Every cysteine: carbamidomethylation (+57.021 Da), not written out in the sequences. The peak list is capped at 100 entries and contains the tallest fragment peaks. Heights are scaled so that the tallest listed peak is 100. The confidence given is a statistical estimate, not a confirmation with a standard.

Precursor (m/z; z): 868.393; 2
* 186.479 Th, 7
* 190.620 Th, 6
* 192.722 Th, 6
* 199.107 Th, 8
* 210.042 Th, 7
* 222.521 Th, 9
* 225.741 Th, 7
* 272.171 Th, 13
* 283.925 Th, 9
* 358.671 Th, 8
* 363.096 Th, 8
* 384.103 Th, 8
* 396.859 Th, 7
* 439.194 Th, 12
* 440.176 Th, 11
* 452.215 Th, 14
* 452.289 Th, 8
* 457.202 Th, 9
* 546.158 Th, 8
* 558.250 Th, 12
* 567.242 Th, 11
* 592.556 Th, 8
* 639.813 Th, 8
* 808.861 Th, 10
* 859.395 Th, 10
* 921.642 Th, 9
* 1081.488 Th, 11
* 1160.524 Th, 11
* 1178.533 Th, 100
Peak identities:
452.215: y(4)
567.242: y(5)
1081.488: y(11)
1178.533: y(12)
199.107: b(2)
457.202: b(5)
558.250: b(6)
1160.524: y(12)-H2O
808.861: y(17)-H2O++
439.194: b(5)-H2O
440.176: b(5)-NH3
Possible identities:
1. TPGSNTPGGESLADSMSK [strong]
Modifications: none | Elemental formula: C69H114N20O30S | Monoisotopic mass: 1734.7730 Da | Intensity explained: 59% | Bond coverage: 6 of 17 | Neutral mass: 1734.771 Da | Residues the ladder does not order: T1-P2, G3-N5, G8-A13, S15-K18

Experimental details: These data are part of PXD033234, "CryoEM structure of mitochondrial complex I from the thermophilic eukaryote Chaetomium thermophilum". The sample is from Thermochaetoides thermophila. The digestion used trypsin. Peptides were fragmented with HCD and the spectra were recorded on Orbitrap Fusion Lumos.